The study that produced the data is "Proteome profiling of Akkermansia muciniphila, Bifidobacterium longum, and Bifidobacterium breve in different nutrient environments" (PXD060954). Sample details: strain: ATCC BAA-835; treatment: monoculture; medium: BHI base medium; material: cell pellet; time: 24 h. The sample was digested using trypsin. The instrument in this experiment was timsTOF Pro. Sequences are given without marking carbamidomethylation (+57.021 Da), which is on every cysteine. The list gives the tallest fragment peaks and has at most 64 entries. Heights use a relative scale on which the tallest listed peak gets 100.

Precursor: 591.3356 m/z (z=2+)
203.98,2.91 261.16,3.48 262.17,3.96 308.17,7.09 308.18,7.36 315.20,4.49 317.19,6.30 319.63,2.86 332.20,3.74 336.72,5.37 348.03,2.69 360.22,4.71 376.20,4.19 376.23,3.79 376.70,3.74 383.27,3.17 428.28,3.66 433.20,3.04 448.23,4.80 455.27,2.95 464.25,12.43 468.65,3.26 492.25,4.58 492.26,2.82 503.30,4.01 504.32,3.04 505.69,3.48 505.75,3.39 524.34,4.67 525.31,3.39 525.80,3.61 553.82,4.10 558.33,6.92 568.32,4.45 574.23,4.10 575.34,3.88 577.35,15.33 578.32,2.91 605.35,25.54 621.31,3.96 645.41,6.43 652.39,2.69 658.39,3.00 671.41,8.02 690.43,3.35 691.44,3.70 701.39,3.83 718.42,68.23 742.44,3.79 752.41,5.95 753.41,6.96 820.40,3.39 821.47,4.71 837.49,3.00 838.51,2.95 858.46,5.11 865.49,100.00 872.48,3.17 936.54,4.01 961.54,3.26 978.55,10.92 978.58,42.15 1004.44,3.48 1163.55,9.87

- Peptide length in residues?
  Residue count: 11.

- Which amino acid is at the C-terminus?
  It is asparagine (N).

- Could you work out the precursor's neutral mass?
  Neutral mass: 1180.657 Da; formula: (m/z − 1.00728) × 2.

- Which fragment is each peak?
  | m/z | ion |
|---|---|
| 308.17 | b3 |
| 317.19 | y3 |
| 332.20 | internal-FLA |
| 464.25 | y4 |
| 492.25 | b5 |
| 525.31 | b10 2+ |
| 525.80 | b10 2+ 13C |
| 553.82 | y10-H2O 2+ |
| 577.35 | y5 |
| 605.35 | b6 |
| 671.41 | internal-PSLLFL |
| 690.43 | y6 |
| 718.42 | b7 |
| 837.49 | a8 |
| 865.49 | b8 |
| 978.58 | b9 |

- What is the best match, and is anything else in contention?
  GHIPSLLFLAN
Match probability: 99%

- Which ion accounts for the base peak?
  m/z 865.49 is b8: the first 8 residues (GHIPSLLF), charge 1+.

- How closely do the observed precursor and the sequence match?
  The error is -3.2 ppm relative to the theoretical m/z of 591.3375.